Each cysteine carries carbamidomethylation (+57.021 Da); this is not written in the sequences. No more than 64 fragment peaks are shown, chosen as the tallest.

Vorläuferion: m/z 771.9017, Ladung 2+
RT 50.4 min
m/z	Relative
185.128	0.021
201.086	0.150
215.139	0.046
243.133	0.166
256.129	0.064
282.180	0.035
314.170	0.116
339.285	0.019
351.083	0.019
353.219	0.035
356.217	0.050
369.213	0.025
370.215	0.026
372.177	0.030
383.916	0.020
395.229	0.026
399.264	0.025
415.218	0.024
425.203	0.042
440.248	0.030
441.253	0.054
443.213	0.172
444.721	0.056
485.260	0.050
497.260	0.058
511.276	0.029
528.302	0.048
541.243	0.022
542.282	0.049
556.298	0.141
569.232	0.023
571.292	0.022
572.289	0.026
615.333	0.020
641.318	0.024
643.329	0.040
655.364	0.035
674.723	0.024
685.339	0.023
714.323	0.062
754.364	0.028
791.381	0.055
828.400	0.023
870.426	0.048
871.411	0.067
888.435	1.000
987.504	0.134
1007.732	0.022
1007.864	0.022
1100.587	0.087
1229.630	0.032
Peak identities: 791.381 (y6) | 888.435 (y7) | 444.721 (y7²⁺) | 987.504 (y8) | 1100.587 (y9) | 1229.630 (y10) | 201.086 (b2) | 314.170 (b3) | 443.213 (b4) | 556.298 (b5) | 655.364 (b6) | 870.426 (y7-H2O) | 871.411 (y7-NH3) | 542.282 (y9-NH3²⁺) | 425.203 (b4-H2O) | 415.218 (a4) | 528.302 (a5) | 215.139 (internal EL-CO) | 243.133 (internal EL) | 356.217 (internal LEL) | 372.177 (internal ELE) | 485.260 (internal ELEL) | 714.323 (internal PPAWFD)
Sequences that fit: {"AELELVPPAWFDR": 0.99}
Mods: none | Formula: C73H107N17O20 | Theoretical neutral mass: 1541.7878 Da | Precursor error: +0.7 ppm | Share of listed intensity explained: 77% | Bonds covered: 6 of 12 | Source protein: Acetyl-CoA hydrolase (CTHT_0015140, G0S1X1) | Residues: 1297-1309 | Measured neutral mass: 1541.789 Da | Stretches of unproven order: A1-E2, P8-R13

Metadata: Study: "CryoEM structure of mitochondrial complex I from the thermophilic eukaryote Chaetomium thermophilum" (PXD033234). Organism(s): Thermochaetoides thermophila. Sample details: material: purified mitochondrial complex I. The proteins had been digested by trypsin. Instrument: Orbitrap Fusion Lumos, HCD.